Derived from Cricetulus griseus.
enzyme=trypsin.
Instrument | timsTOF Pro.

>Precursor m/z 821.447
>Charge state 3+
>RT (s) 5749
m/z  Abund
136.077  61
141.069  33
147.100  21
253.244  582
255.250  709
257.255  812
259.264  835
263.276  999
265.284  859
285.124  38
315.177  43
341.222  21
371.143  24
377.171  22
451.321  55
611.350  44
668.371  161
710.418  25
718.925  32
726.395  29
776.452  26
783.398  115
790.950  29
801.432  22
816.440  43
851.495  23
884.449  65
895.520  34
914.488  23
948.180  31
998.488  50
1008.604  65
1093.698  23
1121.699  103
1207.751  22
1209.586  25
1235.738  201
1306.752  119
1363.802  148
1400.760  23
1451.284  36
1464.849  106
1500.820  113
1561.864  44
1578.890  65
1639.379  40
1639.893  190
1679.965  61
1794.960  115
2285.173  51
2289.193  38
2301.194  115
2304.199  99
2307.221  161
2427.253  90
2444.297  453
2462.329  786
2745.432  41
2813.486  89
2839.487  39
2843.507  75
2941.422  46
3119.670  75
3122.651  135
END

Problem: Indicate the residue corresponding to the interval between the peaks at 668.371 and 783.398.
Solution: Gap of 115.027 observed, consistent with residue mass 115.027 for aspartate (D).

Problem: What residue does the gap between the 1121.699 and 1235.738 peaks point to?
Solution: A gap of 114.039 fits asparagine (N), residue mass 114.043.

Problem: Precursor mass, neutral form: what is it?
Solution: Result 2461.319 Da; calc: (m/z − 1.00728) × 3.

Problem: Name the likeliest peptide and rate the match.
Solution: [TMTpro]-RVYATILNAGTNTDGC[Carbamidomethyl]K[TMTpro] [99%]

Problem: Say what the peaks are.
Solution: 2462.329: p; 1235.738: b8; 668.371: y3; 1363.802: b10; 783.398: y4; 1794.960: b14; 1464.849: b11; 1121.699: b7; 1578.890: b12; 884.449: y5; 136.077: immonium Y; 451.321: y1; 998.488: y6; 611.350: y2; 1561.864: b12-NH3; 1209.586: y9-H2O; 1093.698: a7; 1207.751: a8